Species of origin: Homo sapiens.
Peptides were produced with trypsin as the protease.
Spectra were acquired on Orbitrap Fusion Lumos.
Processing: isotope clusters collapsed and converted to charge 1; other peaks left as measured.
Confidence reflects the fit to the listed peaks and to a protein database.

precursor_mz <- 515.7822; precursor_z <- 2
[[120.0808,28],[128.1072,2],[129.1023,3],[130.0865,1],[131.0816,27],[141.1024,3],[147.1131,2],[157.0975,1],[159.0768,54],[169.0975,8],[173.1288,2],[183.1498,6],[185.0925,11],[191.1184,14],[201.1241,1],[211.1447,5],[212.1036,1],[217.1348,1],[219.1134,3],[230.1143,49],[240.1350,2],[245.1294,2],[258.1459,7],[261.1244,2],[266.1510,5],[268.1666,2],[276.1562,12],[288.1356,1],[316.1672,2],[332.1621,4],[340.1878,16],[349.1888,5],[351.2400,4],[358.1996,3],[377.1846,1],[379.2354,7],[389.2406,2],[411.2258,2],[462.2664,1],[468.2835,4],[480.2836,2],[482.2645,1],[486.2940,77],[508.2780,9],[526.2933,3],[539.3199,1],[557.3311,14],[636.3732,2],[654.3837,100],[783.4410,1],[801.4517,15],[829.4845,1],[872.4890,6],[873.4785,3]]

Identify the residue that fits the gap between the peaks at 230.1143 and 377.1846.
Spacing 147.0703 -> phenylalanine (F), residue mass 147.0684.

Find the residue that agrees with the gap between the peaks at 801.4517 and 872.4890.
Observed difference: 71.0373. Matching residue: alanine (A). Residue mass: 71.0371.

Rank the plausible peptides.
1. SAAFPAPIEK (almost certain, 99%)

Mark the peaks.
imm. F = 120.0808, y1-H2O+ = 129.1023, y1-NH3+ = 130.0865, a2+ = 131.0816, internal-PA-CO = 141.1024, y1+ = 147.1131, b2+ = 159.0768, internal-PA = 169.0975, internal-PI-CO = 183.1498, internal-AF-CO = 191.1184, internal-PI = 211.1447, b3-H2O+ = 212.1036, internal-FP-CO = 217.1348, internal-AF = 219.1134, b3+ = 230.1143, internal-FP = 245.1294, y2-H2O+ = 258.1459, internal-PAP = 266.1510, y2+ = 276.1562, internal-AFP = 316.1672, internal-PIE = 340.1878, a4+ = 349.1888, b4+ = 377.1846, internal-PAPI = 379.2354, y3+ = 389.2406, internal-APIE = 411.2258, y4-H2O+ = 468.2835, y4+ = 486.2940, internal-PAPIE = 508.2780, y5-H2O+ = 539.3199, y5+ = 557.3311, y6-H2O+ = 636.3732, y6+ = 654.3837, y7-H2O+ = 783.4410, y7+ = 801.4517, y8+ = 872.4890

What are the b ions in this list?
b2, b3 and b4.

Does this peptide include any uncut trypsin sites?
None were missed.

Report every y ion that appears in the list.
y1, y2, y3, y4, y5, y6, y7 and y8.